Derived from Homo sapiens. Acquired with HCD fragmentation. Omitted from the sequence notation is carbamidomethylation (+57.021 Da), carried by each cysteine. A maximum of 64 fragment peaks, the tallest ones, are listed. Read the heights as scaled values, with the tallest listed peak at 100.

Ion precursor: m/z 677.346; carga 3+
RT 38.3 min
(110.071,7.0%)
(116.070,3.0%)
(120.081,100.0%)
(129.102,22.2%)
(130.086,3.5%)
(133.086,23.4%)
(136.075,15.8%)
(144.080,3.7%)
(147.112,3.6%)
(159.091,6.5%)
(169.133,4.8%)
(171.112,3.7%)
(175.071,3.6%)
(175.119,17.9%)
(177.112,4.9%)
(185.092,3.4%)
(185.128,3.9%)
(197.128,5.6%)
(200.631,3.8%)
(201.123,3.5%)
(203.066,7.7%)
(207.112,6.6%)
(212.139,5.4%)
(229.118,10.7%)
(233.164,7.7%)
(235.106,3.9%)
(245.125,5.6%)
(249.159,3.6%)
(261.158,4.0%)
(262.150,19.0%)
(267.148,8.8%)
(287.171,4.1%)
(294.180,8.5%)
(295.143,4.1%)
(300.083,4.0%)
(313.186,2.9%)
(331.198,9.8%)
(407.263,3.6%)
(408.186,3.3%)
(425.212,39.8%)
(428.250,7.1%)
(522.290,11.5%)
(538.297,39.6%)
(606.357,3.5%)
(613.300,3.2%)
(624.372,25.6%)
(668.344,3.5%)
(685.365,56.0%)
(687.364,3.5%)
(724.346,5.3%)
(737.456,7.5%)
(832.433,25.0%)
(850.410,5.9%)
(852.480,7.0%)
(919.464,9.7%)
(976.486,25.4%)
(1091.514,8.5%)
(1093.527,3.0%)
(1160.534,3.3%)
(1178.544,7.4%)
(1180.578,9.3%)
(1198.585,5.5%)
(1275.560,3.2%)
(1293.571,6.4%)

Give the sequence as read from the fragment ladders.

The uncharged mass of the precursor at m/z 677.346 (3+) is 2029.016 Da.

The y series is read from the C-terminus and starts from water plus a proton (19.018):
y1 175.119: +156.101 = R
y2 262.150: +87.031 = S
y3 425.212: +163.062 = Y
y4 538.297: +113.085 = L/I
y5 685.365: +147.068 = F
y6 832.433: +147.068 = F
y7 919.464: +87.031 = S
y8 976.486: +57.022 = G
y9 1091.514: +115.028 = D
y10 1178.544: +87.030 = S
y11 1293.571: +115.027 = D
Final y -> MH+: 736.45 = a stretch of undetermined residues

Starting from a proton (1.007), the b series reads from the N-terminus:
b(n) 331.198: +330.191 = a stretch of undetermined residues
b(n) 428.250: +97.052 = P
b(n) 624.372: +196.122 = a mass that would fit P + V
b(n) 737.456: +113.084 = L/I
b(n) 852.480: +115.024 = D
b(n) 1198.585: +346.105 = a mass that would fit C(+57.02) + W

Result: {330.191}P{196.122}LDSDGSFFLYSR, incomplete where a mass is shown. L stands for leucine or isoleucine, which have the same mass.

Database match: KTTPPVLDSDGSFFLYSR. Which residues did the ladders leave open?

Gap 330.191 -> KTT (330.190)
Gap 196.122 -> PV (196.121)
Its calculated mass is 2029.016 Da, and the precursor gives 2029.016.

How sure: confident, 99%
Assigned peaks: [(120.081, "Imm-F"), (136.075, "Imm-Y"), (169.133, "int. PV-CO"), (175.071, "int. DS-CO"), (175.119, "y1+"), (197.128, "int. PV"), (201.123, "int. LD-CO"), (203.066, "int. DS"), (207.112, "int. SF-CO"), (212.139, "b2-H2O+"), (229.118, "int. LD"), (233.164, "int. FL-CO"), (235.106, "int. SF"), (245.125, "y2-NH3+"), (261.158, "int. FL"), (262.150, "y2+"), (267.148, "int. FF-CO"), (294.180, "int. PPV"), (295.143, "int. FF"), (313.186, "b3-H2O+"), (331.198, "b3+"), (407.263, "int. PPVL"), (408.186, "y3-NH3+"), (425.212, "y3+"), (428.250, "b4+"), (522.290, "int. PPVLD"), (538.297, "y4+"), (606.357, "b6-H2O+"), (624.372, "b6+"), (668.344, "y5-NH3+"), (685.365, "y5+"), (737.456, "b7+"), (832.433, "y6+"), (850.410, "y15++"), (852.480, "b8+"), (919.464, "y7+"), (976.486, "y8+"), (1091.514, "y9+"), (1160.534, "y10-H2O+"), (1178.544, "y10+"), (1180.578, "b12-H2O+"), (1198.585, "b12+"), (1275.560, "y11-H2O+"), (1293.571, "y11+")]